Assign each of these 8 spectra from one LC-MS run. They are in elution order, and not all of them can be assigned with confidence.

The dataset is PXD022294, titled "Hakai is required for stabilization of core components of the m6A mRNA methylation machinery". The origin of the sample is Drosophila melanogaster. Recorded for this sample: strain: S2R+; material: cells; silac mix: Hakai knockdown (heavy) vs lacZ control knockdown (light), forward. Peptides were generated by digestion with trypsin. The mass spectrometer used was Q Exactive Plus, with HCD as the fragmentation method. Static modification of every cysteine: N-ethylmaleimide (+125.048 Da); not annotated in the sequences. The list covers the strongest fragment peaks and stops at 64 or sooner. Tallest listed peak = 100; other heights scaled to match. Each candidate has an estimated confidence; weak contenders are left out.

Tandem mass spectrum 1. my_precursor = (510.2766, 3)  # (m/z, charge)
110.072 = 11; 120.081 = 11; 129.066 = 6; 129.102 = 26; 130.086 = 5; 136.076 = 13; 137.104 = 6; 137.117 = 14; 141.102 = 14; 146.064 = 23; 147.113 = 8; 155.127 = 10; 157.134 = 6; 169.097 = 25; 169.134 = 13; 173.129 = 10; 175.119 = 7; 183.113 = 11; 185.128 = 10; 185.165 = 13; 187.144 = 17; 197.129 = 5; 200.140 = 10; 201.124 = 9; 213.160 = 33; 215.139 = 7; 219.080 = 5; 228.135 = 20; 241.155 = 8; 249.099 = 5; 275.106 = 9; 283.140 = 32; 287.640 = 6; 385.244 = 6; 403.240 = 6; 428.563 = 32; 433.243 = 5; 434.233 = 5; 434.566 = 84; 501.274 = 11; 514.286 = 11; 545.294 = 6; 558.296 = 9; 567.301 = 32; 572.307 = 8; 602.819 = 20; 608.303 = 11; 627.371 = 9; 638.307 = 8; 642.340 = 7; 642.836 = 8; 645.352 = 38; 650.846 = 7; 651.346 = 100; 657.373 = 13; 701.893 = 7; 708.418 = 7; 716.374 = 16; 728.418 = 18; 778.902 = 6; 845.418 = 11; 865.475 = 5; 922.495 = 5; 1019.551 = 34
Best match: AGVPANPGHTIESLR[Label:13C(6)15N(4)]
Match probability: 0.99
Competing matches: n/a
Molecular formula: C59[13C]6H107N17[15N]4O21
Protein: Probable ribosome production factor 1 (CG6712, Q9VKB4)
Precursor neutral mass: 1527.808 Da
What each peak is:
651.346: y12++
434.566: y12+++
1019.551: y9
567.301: y10++
283.140: internal PAN
602.819: y11++
228.135: b3
728.418: y6
110.072: imm(H)
514.286: y4
501.274: y9-H2O++
185.128: y1
200.140: a3
627.371: y5
558.296: y10-H2O++
642.836: y12-NH3++
642.340: y12-H2O++
385.244: y3
129.066: b2
865.475: y7
433.243: y7++
922.495: y8

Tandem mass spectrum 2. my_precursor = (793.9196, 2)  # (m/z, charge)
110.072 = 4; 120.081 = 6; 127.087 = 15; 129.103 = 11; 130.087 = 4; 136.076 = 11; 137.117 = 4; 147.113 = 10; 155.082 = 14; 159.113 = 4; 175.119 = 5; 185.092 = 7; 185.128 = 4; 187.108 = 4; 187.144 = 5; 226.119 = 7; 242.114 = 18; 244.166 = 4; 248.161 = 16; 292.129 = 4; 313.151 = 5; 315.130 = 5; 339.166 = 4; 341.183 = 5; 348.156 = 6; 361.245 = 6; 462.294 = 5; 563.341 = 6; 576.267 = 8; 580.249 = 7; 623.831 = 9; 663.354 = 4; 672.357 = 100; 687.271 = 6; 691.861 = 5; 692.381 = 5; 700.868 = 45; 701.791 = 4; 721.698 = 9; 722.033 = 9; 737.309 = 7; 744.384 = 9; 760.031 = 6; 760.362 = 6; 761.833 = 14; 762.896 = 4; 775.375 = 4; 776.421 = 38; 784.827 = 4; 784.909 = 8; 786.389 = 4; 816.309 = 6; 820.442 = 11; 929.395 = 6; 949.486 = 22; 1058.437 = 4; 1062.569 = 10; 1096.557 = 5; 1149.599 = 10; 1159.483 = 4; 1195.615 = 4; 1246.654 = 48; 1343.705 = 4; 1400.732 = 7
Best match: VSGPPSLEQQ[Deamidated]TTITK
Match probability: 0.90
Competing matches: VSGPPSLEQ[Deamidated]QTTITK (prob. 0.05)
These differ only in where the modification sits.
Molecular formula: C68H115N17O26
Protein: LD38433p (Dmel\CG5112, Q9VBQ5)
Precursor neutral mass: 1585.825 Da
What each peak is (first sequence):
672.357: y12++
1246.654: y11
700.868: y13++
949.486: y8
242.114: internal SGP
248.161: y2
127.087: internal GP-CO
155.082: internal GP
820.442: y7
129.103: y1-H2O
1149.599: y10
1062.569: y9
147.113: y1
744.384: y14++
623.831: y11++
784.909: precursor-H2O++
1400.732: y13
185.092: internal PS
226.119: b3-H2O
361.245: y3
563.341: y5
462.294: y4
691.861: y13-H2O++
341.183: b4
692.381: y6
339.166: internal SGPP
1343.705: y12
130.087: y1-NH3
187.108: b2
159.113: a2
663.354: y12-H2O++

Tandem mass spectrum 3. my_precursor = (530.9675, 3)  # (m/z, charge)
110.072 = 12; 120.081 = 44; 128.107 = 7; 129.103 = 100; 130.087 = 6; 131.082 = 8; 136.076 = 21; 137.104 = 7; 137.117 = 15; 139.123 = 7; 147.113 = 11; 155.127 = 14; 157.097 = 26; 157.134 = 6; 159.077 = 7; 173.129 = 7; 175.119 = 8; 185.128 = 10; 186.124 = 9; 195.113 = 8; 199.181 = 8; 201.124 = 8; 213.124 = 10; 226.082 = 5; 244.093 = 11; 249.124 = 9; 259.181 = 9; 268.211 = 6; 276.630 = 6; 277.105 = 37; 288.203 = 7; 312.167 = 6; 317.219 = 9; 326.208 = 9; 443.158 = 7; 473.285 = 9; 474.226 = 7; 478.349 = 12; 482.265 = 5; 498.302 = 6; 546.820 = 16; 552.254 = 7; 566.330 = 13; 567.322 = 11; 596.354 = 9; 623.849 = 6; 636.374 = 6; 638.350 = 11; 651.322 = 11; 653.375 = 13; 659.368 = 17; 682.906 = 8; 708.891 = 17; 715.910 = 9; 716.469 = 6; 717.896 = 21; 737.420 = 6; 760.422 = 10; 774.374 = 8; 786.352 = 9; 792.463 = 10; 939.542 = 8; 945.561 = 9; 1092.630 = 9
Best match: GVENVFTQHTPLLK[Label:13C(6)15N(2)]
Match probability: 0.90
Competing matches: n/a
Molecular formula: C66[13C]6H115N17[15N]2O21
Protein: Vacuolar protein sorting-associated protein 45 (Vps45, Q9VHB5)
Precursor neutral mass: 1589.881 Da
What each peak is:
129.103: a2
120.081: imm(F)
157.097: b2
717.896: y12++
708.891: y12-H2O++
546.820: y9++
137.117: y1-H2O
155.127: y1
653.375: y11++
478.349: y4
110.072: imm(H)
244.093: internal EN
945.561: y8
249.124: internal FT
473.285: y8++
596.354: y10++
1092.630: y9
268.211: y2
226.082: internal EN-H2O

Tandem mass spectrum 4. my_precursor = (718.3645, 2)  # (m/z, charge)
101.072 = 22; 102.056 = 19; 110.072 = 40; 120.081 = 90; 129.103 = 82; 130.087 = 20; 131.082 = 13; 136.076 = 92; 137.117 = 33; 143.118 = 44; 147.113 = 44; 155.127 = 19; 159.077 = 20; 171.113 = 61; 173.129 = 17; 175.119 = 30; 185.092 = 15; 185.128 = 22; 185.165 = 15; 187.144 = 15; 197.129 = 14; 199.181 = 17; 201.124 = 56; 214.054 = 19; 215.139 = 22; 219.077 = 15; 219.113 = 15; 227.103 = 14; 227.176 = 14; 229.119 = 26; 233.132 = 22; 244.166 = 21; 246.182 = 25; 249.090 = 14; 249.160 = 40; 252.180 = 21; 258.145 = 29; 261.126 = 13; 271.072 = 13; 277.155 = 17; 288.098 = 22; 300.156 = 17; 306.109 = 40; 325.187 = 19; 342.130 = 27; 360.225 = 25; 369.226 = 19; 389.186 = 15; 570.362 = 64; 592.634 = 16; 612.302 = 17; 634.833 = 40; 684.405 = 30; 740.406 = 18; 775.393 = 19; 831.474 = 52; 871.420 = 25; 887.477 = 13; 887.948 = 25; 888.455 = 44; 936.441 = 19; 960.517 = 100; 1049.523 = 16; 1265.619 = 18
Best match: VASW[Dioxidation]EFNPLNVK
Match probability: 0.90
Competing matches: n/a
Molecular formula: C66H98N16O20
Protein: V-type proton ATPase catalytic subunit A isoform 2 (Vha68-2, Q27331)
Precursor neutral mass: 1434.714 Da
What each peak is:
960.517: y8
120.081: imm(F)
129.103: y1-H2O
570.362: y5
171.113: b2
831.474: y7
143.118: a2
147.113: y1
684.405: y6
258.145: b3
360.225: y3
246.182: y2
130.087: y1-NH3
102.056: imm(E)
325.187: internal NPL
1265.619: y10

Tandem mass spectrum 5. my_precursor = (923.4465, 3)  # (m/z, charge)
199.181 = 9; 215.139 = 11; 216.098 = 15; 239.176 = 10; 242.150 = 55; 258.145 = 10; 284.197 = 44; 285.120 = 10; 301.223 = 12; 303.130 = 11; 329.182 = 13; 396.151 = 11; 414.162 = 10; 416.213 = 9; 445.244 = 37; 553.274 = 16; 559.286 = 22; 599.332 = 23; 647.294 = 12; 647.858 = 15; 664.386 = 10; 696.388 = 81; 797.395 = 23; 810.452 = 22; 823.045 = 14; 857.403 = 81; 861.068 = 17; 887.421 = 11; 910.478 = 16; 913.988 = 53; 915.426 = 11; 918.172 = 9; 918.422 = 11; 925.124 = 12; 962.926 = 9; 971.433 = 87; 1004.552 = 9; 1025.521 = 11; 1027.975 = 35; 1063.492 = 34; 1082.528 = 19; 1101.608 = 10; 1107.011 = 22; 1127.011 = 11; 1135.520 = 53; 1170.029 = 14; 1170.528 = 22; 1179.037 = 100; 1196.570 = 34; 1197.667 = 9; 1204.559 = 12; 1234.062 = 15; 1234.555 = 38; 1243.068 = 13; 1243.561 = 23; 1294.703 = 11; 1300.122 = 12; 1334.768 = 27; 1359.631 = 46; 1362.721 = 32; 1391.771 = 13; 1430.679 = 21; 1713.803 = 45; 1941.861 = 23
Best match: GILQSGSAICPWAYNGDITHNPYR[Label:13C(6)15N(4)]
Match probability: 0.99
Competing matches: n/a
Molecular formula: C117[13C]6H180N30[15N]4O37S
Protein: Carboxylic ester hydrolase (alpha-Est7, Q9VIB5)
Precursor neutral mass: 2767.318 Da
What each peak is:
1179.037: y20++
971.433: y15++
857.403: y14++
242.150: internal LQ
1135.520: y19++
1359.631: y11
1713.803: y14
284.197: b3
1234.555: y21-NH3++
445.244: y3
1027.975: y16++
1063.492: y17++
1196.570: y10
1243.561: y21++ 13C
1941.861: y15
797.395: y6
559.286: y4
1107.011: y18++
1170.528: y20-NH3++
1430.679: y12
1082.528: y9
910.478: y7
216.098: internal QS
1234.062: y21-H2O++
1170.029: y20-H2O++
329.182: internal LQS
1243.068: y21++
1127.011: y19-NH3++
215.139: internal IT
303.130: internal SGSA
962.926: y15-NH3++

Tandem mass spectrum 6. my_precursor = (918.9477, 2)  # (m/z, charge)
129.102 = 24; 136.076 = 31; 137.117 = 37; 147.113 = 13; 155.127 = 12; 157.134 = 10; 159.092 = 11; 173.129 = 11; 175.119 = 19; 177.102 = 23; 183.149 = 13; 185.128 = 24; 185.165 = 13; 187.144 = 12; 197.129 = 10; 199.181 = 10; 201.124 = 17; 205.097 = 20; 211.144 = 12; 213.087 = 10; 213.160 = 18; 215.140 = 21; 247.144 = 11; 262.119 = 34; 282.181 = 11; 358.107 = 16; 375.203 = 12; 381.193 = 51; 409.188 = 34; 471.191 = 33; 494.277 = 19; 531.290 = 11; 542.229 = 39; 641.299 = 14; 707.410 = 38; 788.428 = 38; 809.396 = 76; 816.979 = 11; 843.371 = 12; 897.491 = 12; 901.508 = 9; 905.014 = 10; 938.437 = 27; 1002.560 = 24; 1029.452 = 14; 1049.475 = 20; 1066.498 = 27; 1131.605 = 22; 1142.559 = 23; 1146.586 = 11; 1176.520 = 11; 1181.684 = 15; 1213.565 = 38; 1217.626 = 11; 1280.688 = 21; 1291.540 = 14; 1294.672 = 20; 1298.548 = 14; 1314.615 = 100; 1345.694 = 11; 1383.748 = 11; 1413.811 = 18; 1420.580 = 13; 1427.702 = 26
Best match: CELAYETLGTVEVQR as its M+1 isotope
Match probability: 0.99
Competing matches: n/a
Molecular formula: C79H126N20O28S
Protein: RE66761p (Tom70, Q8MT29)
Precursor neutral mass: 1835.881 Da (M+1 peak)
What each peak is:
542.229: b4
788.428: y7
471.191: b3
136.076: imm(Y)
1002.560: y9
1131.605: y10
1294.672: y11
175.119: y1
358.107: b2
531.290: y4
901.508: y8

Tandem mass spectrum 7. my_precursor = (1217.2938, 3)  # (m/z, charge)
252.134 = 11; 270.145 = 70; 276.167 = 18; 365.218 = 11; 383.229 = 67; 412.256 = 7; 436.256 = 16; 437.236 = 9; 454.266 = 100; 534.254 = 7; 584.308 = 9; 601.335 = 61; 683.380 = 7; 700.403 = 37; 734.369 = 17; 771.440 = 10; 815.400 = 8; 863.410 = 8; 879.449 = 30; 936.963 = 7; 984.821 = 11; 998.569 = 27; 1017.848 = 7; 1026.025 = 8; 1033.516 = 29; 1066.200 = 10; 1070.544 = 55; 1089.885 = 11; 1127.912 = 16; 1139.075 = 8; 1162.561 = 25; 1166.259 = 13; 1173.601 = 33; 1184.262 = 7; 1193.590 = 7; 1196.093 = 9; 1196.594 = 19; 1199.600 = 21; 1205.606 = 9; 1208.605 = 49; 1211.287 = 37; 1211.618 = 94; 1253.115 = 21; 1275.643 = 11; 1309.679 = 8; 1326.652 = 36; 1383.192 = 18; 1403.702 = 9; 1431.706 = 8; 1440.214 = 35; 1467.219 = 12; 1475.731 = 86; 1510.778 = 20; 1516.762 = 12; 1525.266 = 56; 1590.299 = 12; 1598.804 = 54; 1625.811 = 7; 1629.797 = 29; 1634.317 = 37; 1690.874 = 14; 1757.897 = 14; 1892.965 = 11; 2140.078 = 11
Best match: [Acetyl]-LNLAFVANLFNNHPGLDKPEQIEGLESIEETR
Match probability: 0.50
Competing matches: anything else (prob. 0.50)
Precursor neutral mass: 3648.860 Da
What each peak is:
454.266: b4
1211.618: precursor-NH3+++
1475.731: y26++
270.145: b2
383.229: b3
601.335: b5
1525.266: y27++
1070.544: y19++
1598.804: y28++
1211.287: precursor-H2O+++
1634.317: y29++
700.403: b6
1326.652: y23++
1440.214: y25++
879.449: y15++
1033.516: y9
1629.797: y14
998.569: b9
1162.561: y10
1253.115: y22++
1510.778: b13
1196.594: y21++ 13C
276.167: y2
1383.192: y24++
734.369: y6
436.256: b4-H2O
1690.874: y30++
1757.897: y15
1590.299: y28-NH3++
1467.219: y26-NH3++
1516.762: y27-NH3++
1275.643: y11
365.218: b3-H2O
1892.965: b17
2140.078: y19
252.134: b2-H2O
1089.885: y29+++
771.440: b7
1403.702: y12
437.236: b4-NH3
1196.093: y21++
584.308: b5-NH3
1139.075: y20++
815.400: y14++
1431.706: y25-NH3++
863.410: y7
683.380: b6-NH3
936.963: y16++
1625.811: y29-NH3++
534.254: y4

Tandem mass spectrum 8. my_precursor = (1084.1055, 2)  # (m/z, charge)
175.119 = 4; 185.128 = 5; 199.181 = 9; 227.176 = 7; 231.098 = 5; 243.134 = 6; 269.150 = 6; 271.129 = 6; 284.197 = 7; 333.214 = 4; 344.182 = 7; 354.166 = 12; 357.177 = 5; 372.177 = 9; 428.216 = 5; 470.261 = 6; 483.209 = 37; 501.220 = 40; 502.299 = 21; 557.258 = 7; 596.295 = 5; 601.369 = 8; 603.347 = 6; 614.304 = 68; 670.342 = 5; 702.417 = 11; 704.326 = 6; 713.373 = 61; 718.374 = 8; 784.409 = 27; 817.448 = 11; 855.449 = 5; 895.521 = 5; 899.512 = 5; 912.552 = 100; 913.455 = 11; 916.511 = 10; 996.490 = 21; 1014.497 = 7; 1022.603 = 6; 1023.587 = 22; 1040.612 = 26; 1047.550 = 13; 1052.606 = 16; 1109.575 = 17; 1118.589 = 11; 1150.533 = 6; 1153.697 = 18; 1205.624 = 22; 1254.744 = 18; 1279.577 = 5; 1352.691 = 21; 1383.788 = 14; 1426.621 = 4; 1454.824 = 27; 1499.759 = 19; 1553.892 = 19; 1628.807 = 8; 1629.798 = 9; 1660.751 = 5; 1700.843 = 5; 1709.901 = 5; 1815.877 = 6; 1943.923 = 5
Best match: [Acetyl]-DLTEIVAETLQPLTVNQIK
Match probability: 0.90
Competing matches: n/a
Molecular formula: C96H163N23O33
Protein: serine--tRNA ligase (SerRS, Q9VQL1)
Precursor neutral mass: 2166.196 Da
What each peak is:
912.552: y8
614.304: b5
713.373: b6
501.220: b4
483.209: b4-H2O
1454.824: y13
784.409: b7
1040.612: y9
1023.587: y9-NH3
502.299: y4
996.490: b9-H2O
1352.691: b12
1553.892: y14
1153.697: y10
1254.744: y11
1109.575: b10-H2O
1383.788: y12
354.166: b3-H2O
702.417: y6
913.455: b8
372.177: b3
601.369: y5
284.197: internal IVA
1014.497: b9
344.182: a3
1022.603: y9-H2O
271.129: b2
243.134: a2
231.098: internal TE
895.521: y8-NH3
596.295: b5-H2O